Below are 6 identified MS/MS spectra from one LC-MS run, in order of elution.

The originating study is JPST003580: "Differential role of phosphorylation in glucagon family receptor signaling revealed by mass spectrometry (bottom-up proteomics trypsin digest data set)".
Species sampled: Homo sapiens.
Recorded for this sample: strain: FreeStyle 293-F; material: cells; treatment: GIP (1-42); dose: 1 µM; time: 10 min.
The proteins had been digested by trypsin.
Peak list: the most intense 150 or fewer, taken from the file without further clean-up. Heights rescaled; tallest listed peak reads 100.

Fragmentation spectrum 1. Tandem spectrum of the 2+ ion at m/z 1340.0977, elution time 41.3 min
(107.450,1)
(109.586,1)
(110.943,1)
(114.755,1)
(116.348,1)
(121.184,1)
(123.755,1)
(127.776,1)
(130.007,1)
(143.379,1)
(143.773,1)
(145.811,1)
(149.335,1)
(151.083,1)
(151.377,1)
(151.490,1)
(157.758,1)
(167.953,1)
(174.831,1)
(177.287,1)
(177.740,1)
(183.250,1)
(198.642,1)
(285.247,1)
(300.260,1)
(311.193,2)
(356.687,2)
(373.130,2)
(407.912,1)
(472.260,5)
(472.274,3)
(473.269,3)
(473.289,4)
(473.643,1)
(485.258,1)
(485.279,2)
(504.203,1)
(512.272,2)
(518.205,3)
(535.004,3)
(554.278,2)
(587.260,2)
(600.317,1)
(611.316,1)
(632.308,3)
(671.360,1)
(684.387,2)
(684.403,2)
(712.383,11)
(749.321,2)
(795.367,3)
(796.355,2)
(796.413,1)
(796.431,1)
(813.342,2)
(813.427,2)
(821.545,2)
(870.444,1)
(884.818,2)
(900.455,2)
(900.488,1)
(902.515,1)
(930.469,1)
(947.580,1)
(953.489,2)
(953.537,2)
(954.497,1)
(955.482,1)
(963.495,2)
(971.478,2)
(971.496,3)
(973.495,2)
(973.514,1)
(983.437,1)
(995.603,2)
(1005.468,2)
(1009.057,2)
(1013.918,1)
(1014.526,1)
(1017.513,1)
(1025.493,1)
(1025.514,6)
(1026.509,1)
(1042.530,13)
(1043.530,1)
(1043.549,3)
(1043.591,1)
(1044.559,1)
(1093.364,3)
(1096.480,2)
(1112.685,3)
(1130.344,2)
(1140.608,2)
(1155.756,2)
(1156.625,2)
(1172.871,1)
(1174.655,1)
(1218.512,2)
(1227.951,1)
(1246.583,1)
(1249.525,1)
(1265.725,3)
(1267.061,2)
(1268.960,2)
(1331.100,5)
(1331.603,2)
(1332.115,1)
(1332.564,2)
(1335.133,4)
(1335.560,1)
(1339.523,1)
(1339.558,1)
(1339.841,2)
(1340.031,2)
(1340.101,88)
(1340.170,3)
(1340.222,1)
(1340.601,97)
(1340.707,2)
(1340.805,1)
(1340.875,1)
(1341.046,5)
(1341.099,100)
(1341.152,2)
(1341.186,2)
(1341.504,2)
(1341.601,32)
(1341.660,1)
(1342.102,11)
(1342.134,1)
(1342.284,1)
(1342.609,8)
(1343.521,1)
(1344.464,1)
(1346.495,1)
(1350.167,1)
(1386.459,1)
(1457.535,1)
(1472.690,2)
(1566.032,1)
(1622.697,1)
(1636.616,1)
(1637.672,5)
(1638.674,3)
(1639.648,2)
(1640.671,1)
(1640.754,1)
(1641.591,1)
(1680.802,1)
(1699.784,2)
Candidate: IIEENITSAAPSNDQDGEYC[+57.0215]PEVK (good, 90%)
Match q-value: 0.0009; Residues the ladder does not order: I1-E4, N5-I6, P11-Q15, D16-E18, P21-K24
Peaks accounted for: 472.274 (y4); 632.308 (y5 +C[+57.0215]); 795.367 (y6 +Y); 1096.480 (y9 +DGE); 1637.672 (y14); 485.258 (b4); 712.383 (b6 +NI); 813.427 (b7 +T); 900.455 (b8 +S); 971.496 (b9 +A); 1042.530 (b10 +A); 1218.512 (y22-NH3++); 796.413 (b7-NH3); 953.489 (b9-H2O); 1025.514 (b10-NH3); 684.387 (a6); 1331.100 (precursor-H2O++); 1340.101 (precursor++); 954.497 (b9-H2O isotope); 1026.509 (b10-NH3 isotope); 1043.530 (b10 isotope); 1331.603 (precursor-H2O++ isotope); 1332.115 (precursor-H2O++ 2nd isotope); 1340.601 (precursor++ isotope); 1638.674 (y14 isotope)

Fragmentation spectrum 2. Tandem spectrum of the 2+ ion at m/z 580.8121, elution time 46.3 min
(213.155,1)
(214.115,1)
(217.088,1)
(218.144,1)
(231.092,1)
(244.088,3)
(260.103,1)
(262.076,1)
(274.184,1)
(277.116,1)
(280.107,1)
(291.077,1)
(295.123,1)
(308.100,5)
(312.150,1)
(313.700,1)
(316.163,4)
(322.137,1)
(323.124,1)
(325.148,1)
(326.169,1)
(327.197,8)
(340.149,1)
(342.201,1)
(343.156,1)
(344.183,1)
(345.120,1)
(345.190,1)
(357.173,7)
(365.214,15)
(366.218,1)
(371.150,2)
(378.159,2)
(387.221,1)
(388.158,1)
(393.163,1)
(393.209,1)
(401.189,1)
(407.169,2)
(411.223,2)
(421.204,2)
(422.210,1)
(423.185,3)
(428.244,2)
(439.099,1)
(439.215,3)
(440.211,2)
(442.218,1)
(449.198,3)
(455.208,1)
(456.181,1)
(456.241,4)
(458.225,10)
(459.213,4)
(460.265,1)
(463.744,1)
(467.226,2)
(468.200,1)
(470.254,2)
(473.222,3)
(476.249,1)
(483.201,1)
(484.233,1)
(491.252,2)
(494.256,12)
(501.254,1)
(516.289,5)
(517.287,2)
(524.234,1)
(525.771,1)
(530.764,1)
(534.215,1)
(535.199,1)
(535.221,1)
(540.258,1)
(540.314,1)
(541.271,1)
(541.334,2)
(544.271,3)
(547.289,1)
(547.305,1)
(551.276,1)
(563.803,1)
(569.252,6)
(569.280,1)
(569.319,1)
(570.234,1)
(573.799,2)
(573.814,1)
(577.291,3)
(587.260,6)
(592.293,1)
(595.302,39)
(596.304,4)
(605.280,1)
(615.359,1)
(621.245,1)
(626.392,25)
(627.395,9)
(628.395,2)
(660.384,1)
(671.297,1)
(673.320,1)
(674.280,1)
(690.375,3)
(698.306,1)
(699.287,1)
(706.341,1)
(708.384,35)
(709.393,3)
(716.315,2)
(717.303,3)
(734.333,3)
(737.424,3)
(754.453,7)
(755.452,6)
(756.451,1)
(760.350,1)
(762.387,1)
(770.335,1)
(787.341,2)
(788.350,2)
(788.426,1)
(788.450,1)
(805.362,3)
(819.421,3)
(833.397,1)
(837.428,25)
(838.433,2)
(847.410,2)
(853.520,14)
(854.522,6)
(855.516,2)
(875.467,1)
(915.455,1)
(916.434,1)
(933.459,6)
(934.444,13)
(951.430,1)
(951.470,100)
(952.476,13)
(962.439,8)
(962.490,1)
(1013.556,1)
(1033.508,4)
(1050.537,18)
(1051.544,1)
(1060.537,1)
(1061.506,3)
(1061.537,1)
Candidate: FC[+57.0215]VQPQLLR (good, 90%)
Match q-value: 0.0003; Residues the ladder does not order: P5-Q6, L7-R9
Peaks accounted for: 626.392 (y5); 313.700 (y5++); 754.453 (y6 +Q); 853.520 (y7 +V); 1013.556 (y8 +C[+57.0215]); 308.100 (b2 +FC[+57.0215]); 407.169 (b3 +V); 760.350 (b6 +QPQ); 737.424 (y6-NH3); 280.107 (a2); 627.395 (y5 isotope); 628.395 (y5 2nd isotope); 755.452 (y6 isotope); 756.451 (y6 2nd isotope); 854.522 (y7 isotope)

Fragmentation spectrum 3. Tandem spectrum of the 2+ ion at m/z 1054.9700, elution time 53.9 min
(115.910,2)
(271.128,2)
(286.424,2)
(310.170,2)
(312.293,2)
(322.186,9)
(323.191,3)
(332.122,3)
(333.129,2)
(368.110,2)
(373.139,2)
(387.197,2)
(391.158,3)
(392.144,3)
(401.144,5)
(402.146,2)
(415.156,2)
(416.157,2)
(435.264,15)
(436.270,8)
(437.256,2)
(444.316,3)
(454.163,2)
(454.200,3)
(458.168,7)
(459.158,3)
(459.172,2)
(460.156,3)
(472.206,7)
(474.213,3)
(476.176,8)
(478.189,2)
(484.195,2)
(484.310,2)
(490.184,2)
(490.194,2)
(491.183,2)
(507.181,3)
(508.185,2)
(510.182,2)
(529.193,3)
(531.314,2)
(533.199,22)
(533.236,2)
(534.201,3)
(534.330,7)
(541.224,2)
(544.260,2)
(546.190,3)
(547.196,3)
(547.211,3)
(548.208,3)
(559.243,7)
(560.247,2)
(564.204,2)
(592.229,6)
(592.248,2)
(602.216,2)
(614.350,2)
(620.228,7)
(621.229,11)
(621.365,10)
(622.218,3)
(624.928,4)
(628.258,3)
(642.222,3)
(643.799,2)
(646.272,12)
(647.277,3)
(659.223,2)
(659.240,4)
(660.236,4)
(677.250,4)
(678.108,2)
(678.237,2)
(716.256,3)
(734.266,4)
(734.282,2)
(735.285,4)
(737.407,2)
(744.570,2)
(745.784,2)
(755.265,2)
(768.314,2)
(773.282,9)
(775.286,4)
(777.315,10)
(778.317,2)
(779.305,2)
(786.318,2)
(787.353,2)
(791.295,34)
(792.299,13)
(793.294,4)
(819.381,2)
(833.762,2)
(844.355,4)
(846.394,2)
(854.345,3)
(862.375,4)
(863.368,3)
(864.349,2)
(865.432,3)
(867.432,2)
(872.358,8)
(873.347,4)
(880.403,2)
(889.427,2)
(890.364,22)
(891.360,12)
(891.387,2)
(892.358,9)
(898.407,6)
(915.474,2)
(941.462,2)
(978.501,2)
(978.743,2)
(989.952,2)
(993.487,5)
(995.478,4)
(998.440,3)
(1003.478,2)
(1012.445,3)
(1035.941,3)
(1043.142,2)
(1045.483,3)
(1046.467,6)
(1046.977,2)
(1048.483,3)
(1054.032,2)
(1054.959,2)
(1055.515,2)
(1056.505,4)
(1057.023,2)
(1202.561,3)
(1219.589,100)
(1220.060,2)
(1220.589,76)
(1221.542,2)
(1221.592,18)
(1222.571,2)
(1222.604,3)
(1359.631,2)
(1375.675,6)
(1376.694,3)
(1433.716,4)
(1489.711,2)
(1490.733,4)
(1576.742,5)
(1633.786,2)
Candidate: [+42.0106]-AMSSGGSGGGVPEQEDSVLFR (firm, 99%)
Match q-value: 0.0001; Residues the ladder does not order: M2-S3, S4-G5, P12-E13, E15-D16, F20-R21
Peaks accounted for: 322.186 (y2 +FR); 435.264 (y3 +L); 534.330 (y4 +V); 621.365 (y5 +S); 865.432 (y7 +ED); 993.487 (y8 +Q); 1219.589 (y10 +PE); 1375.675 (y12 +GV); 1489.711 (y14 +GG); 1576.742 (y15 +S); 1633.786 (y16 +G); 889.427 (y18++ +SG); 998.440 (y20++ +MS); 332.122 (b3 +[+42.0106]-AMS); 476.176 (b5 +SG); 533.199 (b6 +G); 620.228 (b7 +S); 677.250 (b8 +G); 734.282 (b9 +G); 791.295 (b10 +G); 890.364 (b11 +V); 1202.561 (y10-NH3); 880.403 (y18-H2O++); 989.952 (y20-NH3++); 401.144 (b4-H2O); 458.168 (b5-H2O); 602.216 (b7-H2O); 659.240 (b8-H2O); 716.256 (b9-H2O); 773.282 (b10-H2O); 872.358 (b11-H2O); 1046.467 (precursor-NH3++); 484.195 (int PEQE); 323.191 (y2 isotope); 402.146 (b4-H2O isotope); 436.270 (y3 isotope); 459.172 (b5-H2O isotope); 534.201 (b6 isotope); 792.299 (b10 isotope); 891.360 (b11 isotope); 892.358 (b11 2nd isotope); 1046.977 (precursor-NH3++ isotope); 1220.589 (y10 isotope); 1221.592 (y10 2nd isotope); 1222.604 (y10 3rd isotope)

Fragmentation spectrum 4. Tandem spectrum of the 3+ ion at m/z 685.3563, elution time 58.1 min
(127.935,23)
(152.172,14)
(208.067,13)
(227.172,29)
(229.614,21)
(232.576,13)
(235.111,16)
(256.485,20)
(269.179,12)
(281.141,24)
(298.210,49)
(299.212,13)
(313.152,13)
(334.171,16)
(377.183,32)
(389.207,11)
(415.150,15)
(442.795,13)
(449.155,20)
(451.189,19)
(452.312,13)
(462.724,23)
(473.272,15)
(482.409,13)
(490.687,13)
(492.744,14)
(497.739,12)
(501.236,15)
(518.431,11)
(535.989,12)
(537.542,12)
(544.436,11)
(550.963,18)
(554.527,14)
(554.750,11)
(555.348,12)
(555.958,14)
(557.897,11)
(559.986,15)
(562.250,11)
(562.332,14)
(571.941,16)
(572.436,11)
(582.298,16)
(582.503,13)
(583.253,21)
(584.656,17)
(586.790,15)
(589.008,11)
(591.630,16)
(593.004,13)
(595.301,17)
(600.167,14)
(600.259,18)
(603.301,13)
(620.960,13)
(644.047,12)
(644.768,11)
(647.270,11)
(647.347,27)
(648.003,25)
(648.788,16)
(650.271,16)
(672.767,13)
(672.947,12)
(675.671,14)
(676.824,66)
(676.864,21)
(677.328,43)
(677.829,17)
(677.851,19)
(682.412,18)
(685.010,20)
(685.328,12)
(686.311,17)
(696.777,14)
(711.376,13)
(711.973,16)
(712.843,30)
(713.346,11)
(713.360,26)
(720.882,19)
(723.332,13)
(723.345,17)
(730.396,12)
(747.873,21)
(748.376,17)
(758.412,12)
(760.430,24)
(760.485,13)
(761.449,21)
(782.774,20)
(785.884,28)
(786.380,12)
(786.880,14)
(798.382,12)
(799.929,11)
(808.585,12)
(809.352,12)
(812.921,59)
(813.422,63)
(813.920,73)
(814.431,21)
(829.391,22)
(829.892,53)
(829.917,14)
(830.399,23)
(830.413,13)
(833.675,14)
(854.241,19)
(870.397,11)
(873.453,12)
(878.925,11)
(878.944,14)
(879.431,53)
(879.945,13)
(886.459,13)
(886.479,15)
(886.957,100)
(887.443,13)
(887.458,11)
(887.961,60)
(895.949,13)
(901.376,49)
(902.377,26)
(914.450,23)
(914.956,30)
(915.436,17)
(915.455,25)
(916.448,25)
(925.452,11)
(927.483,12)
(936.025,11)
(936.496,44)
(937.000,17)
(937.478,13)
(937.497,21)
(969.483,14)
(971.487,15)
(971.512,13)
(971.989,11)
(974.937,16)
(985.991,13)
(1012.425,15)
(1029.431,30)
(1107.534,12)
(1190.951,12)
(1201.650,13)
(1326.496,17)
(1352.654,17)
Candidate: ILAVSFAPLIQPC[+57.0215]HSESGK (good, 90%)
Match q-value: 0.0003; Residues the ladder does not order: F6-A7, P8-I10, P12-K19
Peaks accounted for: 901.376 (y8); 451.189 (y8++); 1029.431 (y9 +Q); 1352.654 (y12 +PLI); 676.824 (y12++); 785.884 (y14++ +FA); 829.391 (y15++ +S); 878.944 (y16++ +V); 914.450 (y17++ +A); 227.172 (b2 +IL); 298.210 (b3 +A); 1012.425 (y9-NH3); 873.453 (b16-H2O++); 299.212 (b3 isotope); 677.328 (y12++ isotope); 677.829 (y12++ 2nd isotope); 786.380 (y14++ isotope); 786.880 (y14++ 2nd isotope); 902.377 (y8 isotope); 914.956 (y17++ isotope); 915.455 (y17++ 2nd isotope)

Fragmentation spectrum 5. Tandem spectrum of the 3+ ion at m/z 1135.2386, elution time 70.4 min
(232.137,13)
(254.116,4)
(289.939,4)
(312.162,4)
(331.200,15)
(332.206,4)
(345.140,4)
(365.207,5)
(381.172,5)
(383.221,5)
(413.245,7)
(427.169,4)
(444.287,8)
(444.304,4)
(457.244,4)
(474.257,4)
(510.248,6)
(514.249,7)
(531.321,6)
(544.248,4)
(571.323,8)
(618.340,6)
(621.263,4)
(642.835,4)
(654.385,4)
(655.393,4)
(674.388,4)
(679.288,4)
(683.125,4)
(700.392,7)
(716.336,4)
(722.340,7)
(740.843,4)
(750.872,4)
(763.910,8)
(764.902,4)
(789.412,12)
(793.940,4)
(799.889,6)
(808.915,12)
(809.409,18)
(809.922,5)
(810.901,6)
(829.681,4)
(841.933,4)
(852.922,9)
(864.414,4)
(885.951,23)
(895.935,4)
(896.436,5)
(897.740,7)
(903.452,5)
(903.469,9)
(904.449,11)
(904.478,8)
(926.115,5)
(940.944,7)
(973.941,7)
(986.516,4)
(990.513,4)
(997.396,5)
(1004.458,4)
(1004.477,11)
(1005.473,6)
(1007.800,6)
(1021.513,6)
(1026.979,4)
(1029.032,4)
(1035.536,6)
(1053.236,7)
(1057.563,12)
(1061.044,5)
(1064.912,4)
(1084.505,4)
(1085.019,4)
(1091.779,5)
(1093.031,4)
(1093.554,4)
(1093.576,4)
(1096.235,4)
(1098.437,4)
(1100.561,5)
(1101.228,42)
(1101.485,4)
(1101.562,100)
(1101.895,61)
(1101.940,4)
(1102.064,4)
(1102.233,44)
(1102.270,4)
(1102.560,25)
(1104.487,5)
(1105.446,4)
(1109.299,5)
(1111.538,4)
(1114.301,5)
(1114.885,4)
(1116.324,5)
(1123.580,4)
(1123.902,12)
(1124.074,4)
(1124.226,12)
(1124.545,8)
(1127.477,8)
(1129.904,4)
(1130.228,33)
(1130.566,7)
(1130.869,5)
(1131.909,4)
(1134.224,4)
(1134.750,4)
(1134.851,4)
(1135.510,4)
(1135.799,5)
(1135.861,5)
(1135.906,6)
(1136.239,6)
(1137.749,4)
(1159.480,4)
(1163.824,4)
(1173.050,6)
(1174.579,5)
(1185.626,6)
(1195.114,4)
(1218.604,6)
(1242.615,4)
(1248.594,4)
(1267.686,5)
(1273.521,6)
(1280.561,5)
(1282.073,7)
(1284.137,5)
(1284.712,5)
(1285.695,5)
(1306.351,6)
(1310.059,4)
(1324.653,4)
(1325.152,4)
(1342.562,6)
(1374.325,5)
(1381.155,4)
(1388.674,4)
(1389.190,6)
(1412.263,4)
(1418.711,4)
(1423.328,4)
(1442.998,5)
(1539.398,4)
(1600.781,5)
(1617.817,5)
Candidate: ILASWTNSAIQVLESSSPSLTDSLNGNSSIVGR (good, 90%)
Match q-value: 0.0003; Residues the ladder does not order: I1-W5, T6-I10, L13-S15, P18-T21, D22-L24, G26-S28, I30-V31, G32-R33
Peaks accounted for: 232.137 (y2 +GR); 444.287 (y4 +IV); 531.321 (y5 +S); 789.412 (y8 +GNS); 903.469 (y9 +N); 1218.604 (y12 +DSL); 808.915 (y16++); 895.935 (y18++ +SS); 571.323 (b5); 1057.563 (b10); 1185.626 (b11 +Q); 1284.712 (b12 +V); 1101.562 (y22-NH3++); 1267.686 (b12-NH3); 514.249 (int PSLTD); 896.436 (y18++ isotope); 904.478 (y9 isotope); 1102.064 (y22-NH3++ isotope)

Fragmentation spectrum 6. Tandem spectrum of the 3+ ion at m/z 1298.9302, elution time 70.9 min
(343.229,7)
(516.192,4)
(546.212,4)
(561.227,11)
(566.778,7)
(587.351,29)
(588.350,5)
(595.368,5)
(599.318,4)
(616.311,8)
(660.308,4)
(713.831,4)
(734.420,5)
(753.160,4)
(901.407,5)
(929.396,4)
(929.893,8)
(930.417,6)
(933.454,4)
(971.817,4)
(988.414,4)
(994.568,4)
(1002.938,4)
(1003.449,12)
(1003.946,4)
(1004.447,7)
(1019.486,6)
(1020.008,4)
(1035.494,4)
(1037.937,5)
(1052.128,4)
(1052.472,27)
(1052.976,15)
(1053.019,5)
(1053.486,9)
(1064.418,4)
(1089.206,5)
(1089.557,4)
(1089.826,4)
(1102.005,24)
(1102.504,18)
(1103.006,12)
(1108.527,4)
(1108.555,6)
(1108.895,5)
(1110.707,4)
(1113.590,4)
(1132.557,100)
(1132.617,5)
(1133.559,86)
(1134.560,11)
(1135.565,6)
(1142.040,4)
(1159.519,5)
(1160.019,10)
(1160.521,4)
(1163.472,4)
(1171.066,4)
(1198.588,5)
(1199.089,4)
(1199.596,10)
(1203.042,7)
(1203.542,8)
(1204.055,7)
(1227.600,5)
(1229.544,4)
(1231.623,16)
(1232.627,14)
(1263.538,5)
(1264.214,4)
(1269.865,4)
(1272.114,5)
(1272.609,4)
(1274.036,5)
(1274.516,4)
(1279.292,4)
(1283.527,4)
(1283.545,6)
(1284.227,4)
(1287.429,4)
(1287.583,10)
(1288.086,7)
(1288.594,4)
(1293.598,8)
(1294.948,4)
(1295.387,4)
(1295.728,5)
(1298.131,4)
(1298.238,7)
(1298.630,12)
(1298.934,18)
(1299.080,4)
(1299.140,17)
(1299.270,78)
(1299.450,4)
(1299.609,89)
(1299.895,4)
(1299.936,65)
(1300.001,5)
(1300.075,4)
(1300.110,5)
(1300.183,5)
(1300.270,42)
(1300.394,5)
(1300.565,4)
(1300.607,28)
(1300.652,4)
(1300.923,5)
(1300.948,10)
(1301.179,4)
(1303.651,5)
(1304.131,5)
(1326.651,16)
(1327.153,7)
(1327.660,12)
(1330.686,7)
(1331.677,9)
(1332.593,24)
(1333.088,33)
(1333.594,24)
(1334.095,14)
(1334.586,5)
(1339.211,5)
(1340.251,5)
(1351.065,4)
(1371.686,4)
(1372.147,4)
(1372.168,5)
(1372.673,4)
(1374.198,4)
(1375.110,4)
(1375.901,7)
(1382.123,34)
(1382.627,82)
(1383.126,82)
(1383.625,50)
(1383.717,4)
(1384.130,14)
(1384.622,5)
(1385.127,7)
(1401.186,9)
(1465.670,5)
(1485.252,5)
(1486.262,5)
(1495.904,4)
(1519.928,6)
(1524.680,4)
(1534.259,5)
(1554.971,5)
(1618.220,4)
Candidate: ALEWVGHTIC[+57.0215]NDFQDAFVVDSC[+57.0215]VVPEGDFPFPVK (good, 90%)
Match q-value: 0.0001; Residues the ladder does not order: A1-V5, G6-A16, E26-D28, P30-F31, P32-K34
Peaks accounted for: 343.229 (y3 +PVK); 587.351 (y5 +PF); 734.420 (y6 +F); 1035.494 (y9 +EGD); 1132.557 (y10 +P); 566.778 (y10++); 1231.623 (y11 +V); 616.311 (y11++); 1330.686 (y12 +V); 1019.486 (y18++); 599.318 (b5); 929.396 (b16++); 1002.938 (b17++ +F); 1052.472 (b18++ +V); 1102.005 (b19++ +V); 1159.519 (b20++ +D); 1203.042 (b21++ +S); 1332.593 (b23++ +C[+57.0215]V); 1382.123 (b24++ +V); 1274.036 (b22-H2O++); 1274.516 (b22-NH3++); 1298.934 (precursor+++); 546.212 (int PEGDF); 588.350 (y5 isotope); 929.893 (b16++ isotope); 1052.976 (b18++ isotope); 1053.486 (b18++ 2nd isotope); 1102.504 (b19++ isotope); 1103.006 (b19++ 2nd isotope); 1133.559 (y10 isotope); 1134.560 (y10 2nd isotope); 1135.565 (y10 3rd isotope); 1160.019 (b20++ isotope); 1160.521 (b20++ 2nd isotope); 1203.542 (b21++ isotope); 1232.627 (y11 isotope); 1299.270 (precursor+++ isotope); 1299.609 (precursor+++ 2nd isotope); 1299.936 (precursor+++ 3rd isotope); 1331.677 (y12 isotope); 1333.088 (b23++ isotope); 1333.594 (b23++ 2nd isotope); 1334.095 (b23++ 3rd isotope); 1382.627 (b24++ isotope); 1383.126 (b24++ 2nd isotope); 1383.625 (b24++ 3rd isotope)